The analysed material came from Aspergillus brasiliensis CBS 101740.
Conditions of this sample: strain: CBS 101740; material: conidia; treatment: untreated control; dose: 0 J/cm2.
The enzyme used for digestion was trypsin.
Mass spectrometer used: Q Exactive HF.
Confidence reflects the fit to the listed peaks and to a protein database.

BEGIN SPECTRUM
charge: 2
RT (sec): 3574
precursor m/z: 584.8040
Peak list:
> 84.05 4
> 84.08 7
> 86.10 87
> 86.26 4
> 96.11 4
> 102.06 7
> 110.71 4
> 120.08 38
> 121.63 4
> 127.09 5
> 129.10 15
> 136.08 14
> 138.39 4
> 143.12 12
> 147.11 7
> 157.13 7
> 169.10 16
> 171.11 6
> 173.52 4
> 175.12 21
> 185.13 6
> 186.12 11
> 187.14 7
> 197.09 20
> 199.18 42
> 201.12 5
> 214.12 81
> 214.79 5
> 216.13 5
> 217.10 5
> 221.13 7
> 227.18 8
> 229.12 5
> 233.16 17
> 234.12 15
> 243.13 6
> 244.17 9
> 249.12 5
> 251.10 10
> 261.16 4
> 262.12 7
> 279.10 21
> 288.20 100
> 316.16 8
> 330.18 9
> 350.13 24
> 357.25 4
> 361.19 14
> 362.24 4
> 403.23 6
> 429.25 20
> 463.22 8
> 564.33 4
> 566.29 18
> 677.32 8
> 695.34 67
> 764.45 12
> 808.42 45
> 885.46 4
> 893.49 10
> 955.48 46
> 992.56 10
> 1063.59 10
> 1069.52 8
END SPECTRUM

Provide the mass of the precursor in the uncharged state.
1167.593 Da, i.e. (m/z − 1.00728) × 2.

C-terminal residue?
It is arginine (R).

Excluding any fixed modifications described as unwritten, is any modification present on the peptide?
None.

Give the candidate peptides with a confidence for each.
VNFIEYDLR, 0.99

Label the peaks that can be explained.
84.05 (Imm-E-H2O) | 86.10 (Imm-L/I) | 102.06 (Imm-E) | 120.08 (Imm-F) | 136.08 (Imm-Y) | 175.12 (y1) | 186.12 (a2) | 197.09 (b2-NH3) | 201.12 (int. DL-CO) | 214.12 (b2) | 229.12 (int. DL) | 233.16 (int. FI-CO) | 234.12 (int. NF-CO) | 243.13 (int. IE) | 251.10 (int. YD-CO) | 261.16 (int. FI) | 262.12 (int. NF) | 279.10 (int. YD) | 288.20 (y2) | 361.19 (b3) | 403.23 (y3) | 566.29 (y4) | 677.32 (y5-H2O) | 695.34 (y5) | 808.42 (y6) | 955.48 (y7) | 1069.52 (y8)
Probable co-eluting peptide: LLDYAIAVETVTTSKK (3+), giving 147.11 (y1) | 227.18 (b2) | 362.24 (y3) | 564.33 (y5) | 764.45 (y7) | 893.49 (y8) | 992.56 (y9)